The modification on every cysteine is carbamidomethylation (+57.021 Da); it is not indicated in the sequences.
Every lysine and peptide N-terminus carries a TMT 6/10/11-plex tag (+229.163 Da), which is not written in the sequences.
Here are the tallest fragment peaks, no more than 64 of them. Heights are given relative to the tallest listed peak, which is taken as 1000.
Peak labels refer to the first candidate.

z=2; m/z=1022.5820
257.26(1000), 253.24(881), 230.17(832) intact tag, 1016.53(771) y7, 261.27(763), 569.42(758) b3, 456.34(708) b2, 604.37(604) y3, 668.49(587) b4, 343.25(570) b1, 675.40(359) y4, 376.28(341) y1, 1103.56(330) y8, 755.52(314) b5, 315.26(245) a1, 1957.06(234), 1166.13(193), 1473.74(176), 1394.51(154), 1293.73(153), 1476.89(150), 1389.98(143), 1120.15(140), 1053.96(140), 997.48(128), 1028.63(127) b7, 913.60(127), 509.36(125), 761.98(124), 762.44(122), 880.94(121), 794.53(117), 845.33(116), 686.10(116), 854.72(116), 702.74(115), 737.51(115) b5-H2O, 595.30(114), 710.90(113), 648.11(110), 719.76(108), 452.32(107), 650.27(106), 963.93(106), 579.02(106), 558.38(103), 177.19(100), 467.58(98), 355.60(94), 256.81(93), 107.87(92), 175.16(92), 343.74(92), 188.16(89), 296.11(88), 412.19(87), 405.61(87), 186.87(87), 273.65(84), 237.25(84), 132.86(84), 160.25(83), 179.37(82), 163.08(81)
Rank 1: IILVSWSPDEAPMK
Match confidence: very strong
Mods: only the fixed ones; Elemental formula: C89[13C]8H156N18[15N]2O25S; Precursor mass error: +0.7 ppm; Share of listed intensity explained: 45%; Precursor neutral mass: 2043.149 Da; Order not fixed by the main ion series: P8-E10, P12-M13

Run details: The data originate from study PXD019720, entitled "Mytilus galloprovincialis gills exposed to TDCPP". Sampled organism(s): Mytilus galloprovincialis. Sample conditions: run type: fraction series; material: gills; mixed conditions: control, solvent control (acetone) and TDCPP 10 µg/L at 7 and 28 days; extract: high pH reversed-phase peptide fraction; fraction: fraction 6. Peptides were generated by digestion with trypsin. MS used: LTQ Orbitrap Elite.